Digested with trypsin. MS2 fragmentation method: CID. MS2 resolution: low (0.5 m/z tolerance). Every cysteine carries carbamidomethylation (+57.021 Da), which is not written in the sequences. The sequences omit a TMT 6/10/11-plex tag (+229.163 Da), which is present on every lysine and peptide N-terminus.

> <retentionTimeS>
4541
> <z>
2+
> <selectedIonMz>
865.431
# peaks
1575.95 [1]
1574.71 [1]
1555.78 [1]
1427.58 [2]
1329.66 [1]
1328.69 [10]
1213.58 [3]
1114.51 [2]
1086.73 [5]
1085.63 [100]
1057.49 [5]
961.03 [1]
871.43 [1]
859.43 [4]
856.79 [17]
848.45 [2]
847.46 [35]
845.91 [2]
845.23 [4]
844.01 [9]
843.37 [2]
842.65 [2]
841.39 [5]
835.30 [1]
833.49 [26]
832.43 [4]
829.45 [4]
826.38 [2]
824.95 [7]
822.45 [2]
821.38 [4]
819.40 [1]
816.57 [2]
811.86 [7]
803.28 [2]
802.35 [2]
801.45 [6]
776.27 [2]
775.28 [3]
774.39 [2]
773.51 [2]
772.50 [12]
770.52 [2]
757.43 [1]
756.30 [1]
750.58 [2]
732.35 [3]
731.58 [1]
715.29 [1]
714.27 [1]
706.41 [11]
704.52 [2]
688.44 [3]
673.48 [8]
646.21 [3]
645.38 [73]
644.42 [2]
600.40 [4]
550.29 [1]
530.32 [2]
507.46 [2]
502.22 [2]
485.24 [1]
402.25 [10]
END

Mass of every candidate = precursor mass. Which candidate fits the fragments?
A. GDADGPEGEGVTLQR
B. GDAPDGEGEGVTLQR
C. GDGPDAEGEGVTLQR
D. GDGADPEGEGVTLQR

The answer is GDGADPEGEGVTLQR, option D. Matches (b and y ions) = 13 for A, 11 for B, 12 for C and 15 for D.

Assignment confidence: firm
Peak annotations: 402.25 (b2), 502.22 (a4), 530.32 (b4), 645.38 (b5), 646.21 (b5 M+1), 673.48 (y6), 856.79 (parent-H2O^2), 859.43 (y8), 871.43 (b7), 1057.49 (b9), 1085.63 (y10), 1086.73 (y10 M+1), 1114.51 (b10), 1213.58 (b11), 1328.69 (y13), 1329.66 (y13 M+1), 1555.78 (b14)